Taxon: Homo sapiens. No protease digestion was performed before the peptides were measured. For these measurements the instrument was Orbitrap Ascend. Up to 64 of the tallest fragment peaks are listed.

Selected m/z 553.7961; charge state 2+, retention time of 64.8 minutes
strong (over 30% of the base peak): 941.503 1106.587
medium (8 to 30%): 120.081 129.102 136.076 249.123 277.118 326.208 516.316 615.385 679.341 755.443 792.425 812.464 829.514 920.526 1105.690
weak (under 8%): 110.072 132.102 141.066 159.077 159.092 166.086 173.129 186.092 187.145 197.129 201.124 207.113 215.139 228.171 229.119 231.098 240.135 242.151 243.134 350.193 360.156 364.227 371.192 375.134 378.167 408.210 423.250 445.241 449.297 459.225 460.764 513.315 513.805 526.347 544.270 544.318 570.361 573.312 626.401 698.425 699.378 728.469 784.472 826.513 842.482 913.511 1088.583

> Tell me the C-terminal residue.
The residue is phenylalanine (F).

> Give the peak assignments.
166.086 (y1), 408.210 (y3), 679.341 (y5), 792.425 (y6), 920.526 (y7), 460.764 (y7++), 699.378 (b6), 350.193 (b6++), 812.464 (b7), 941.503 (b8), 277.118 (y2-H2O), 159.077 (a2), 784.472 (a7), 913.511 (a8), 1106.587 (precursor), 513.315 (int. KIRD), 120.081 (F immonium)

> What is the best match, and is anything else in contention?
#1 GEKIRDLEF: 99%
Likely interfering peptide: FETIVKQQI [z=2] - 132.102 (y1), 378.167 (b3), 516.316 (y4), 615.385 (y5), 728.469 (y6), 829.514 (y7)